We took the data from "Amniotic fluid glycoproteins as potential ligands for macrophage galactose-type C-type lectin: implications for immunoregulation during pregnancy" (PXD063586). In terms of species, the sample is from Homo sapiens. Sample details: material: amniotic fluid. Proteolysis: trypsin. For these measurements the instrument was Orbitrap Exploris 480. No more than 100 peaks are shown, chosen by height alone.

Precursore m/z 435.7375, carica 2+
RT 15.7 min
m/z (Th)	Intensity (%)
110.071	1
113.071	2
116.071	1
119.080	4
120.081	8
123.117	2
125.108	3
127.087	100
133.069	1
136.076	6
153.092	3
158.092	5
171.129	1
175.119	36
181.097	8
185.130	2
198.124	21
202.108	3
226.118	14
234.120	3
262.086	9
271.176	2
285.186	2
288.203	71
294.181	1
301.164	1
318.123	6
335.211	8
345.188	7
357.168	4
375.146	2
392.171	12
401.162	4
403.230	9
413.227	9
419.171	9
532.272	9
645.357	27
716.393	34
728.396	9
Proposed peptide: QPLEDIR
Confidence in the match: very strong
Elemental formula: C37H63N11O13; Calculated monoisotopic mass: 869.4607 Da; Precursor error: -0.3 ppm; Matched intensity: 42%; Bonds covered: 5 of 6; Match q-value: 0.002; From protein: Xin actin-binding repeat-containing protein 2 (XIRP2, A4UGR9); Position in protein: 744-750; Protein's organism: Homo sapiens; Precursor neutral mass: 869.460 Da; Peptide ends: one end was not made by the enzyme; Stretches of unproven order: Q1-P2
Annotation:
- 288.203: y2
- 175.119: y1
- 645.357: y5
- 198.124: a2
- 226.118: b2
- 403.230: y3
- 532.272: y4
- 158.092: y1-NH3
- 271.176: y2-NH3